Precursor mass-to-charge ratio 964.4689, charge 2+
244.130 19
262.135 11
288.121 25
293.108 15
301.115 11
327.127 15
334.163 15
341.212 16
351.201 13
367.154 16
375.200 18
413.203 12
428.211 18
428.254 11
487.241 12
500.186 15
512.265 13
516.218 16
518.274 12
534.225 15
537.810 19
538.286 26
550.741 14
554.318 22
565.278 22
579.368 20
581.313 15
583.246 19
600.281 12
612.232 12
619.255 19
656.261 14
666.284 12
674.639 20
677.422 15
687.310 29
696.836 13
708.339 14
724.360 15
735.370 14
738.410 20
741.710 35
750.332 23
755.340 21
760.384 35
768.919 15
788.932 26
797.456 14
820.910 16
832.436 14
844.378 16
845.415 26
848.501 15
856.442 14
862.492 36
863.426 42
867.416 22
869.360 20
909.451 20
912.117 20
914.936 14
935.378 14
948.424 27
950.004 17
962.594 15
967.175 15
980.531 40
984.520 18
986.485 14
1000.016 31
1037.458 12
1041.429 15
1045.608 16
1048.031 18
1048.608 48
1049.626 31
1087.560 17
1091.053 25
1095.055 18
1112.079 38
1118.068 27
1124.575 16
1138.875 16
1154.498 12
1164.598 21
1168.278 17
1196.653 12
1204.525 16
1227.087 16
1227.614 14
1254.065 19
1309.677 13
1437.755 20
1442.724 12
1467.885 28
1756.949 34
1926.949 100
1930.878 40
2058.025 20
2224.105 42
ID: DATTETESLEISLLYDK
P(correct): 0.90
Other candidates: none in contention
Elemental formula: C83H134N18O34; Calculated monoisotopic mass: 1926.9310 Da; Error: -4.0 ppm; Explained intensity: 11%; Organism: Mus musculus; Observed mass: 1926.923 Da; Order taken from the database: D1-T3, T4-T6, E7-L9, E10-I11, S12-L13, L14-Y15, D16-K17
What each peak is:
- 262.135: y2
- 538.286: y4
- 738.410: y6
- 980.531: y8
- 1309.677: y11
- 820.910: y14++
- 288.121: b3
- 619.255: b6
- 948.424: b9
- 244.130: y2-H2O

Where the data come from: The sample was taken from Mus musculus. Experimental condition: material: sperm from caudal epididymis; time: 8 weeks old; multiplexed genotypes: Tmem232 knockout and wild type. Enzyme used for proteolysis: trypsin. The instrument used was timsTOF Pro. Fragment m/z values are singly charged equivalents where a charge could be assigned, and as recorded otherwise.